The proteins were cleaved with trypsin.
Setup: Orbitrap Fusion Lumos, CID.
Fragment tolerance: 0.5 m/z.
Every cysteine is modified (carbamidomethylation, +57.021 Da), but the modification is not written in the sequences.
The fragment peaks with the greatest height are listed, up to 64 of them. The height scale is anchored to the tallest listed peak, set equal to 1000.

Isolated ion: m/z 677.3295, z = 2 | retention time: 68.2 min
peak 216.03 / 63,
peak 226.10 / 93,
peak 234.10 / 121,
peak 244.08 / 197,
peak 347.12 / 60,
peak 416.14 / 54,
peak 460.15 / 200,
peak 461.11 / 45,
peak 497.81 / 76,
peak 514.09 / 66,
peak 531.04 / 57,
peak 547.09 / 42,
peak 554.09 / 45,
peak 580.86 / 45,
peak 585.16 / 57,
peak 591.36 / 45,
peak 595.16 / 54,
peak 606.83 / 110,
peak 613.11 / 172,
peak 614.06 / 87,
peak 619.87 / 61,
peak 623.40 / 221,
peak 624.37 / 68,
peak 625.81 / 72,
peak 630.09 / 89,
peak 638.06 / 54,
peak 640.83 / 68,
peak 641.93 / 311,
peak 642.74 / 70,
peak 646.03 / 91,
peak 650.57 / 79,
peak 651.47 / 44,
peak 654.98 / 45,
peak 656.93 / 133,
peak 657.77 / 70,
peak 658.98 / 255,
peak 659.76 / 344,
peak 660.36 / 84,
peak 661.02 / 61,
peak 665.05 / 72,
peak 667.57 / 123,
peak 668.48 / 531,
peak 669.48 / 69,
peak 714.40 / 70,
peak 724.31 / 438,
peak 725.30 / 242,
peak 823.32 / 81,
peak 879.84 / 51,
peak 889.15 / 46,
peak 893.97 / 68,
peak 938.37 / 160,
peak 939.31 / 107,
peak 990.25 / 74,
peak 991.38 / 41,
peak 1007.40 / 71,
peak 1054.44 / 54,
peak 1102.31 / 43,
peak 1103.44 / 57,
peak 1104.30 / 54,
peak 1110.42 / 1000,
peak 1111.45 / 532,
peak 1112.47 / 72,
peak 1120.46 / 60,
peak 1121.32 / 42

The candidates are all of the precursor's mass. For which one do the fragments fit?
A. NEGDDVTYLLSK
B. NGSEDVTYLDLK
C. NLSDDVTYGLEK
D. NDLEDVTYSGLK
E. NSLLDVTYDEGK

Option A, NEGDDVTYLLSK. b and y ions that find a matching peak: 16 for A, 3 for B, 1 for C, 2 for D and 2 for E.

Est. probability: 0.99
Peak assignments: 226.10 b2-H2O; 234.10 y2; 244.08 b2; 347.12 y3; 416.14 b4; 460.15 y4; 461.11 y4 iso1; 514.09 b5-NH3; 531.04 b5; 613.11 b6-NH3; 614.06 b6-NH3 iso1; 623.40 y5; 624.37 y5 iso1; 630.09 b6; 668.48 p-H2O^2; 724.31 y6; 725.30 y6 iso1; 823.32 y7; 938.37 y8; 939.31 y8 iso1; 990.25 b9-NH3; 991.38 b9-NH3 iso1; 1007.40 b9; 1102.31 b10-H2O; 1103.44 b10-NH3; 1110.42 y10; 1111.45 y10 iso1; 1120.46 b10; 1121.32 b10 iso1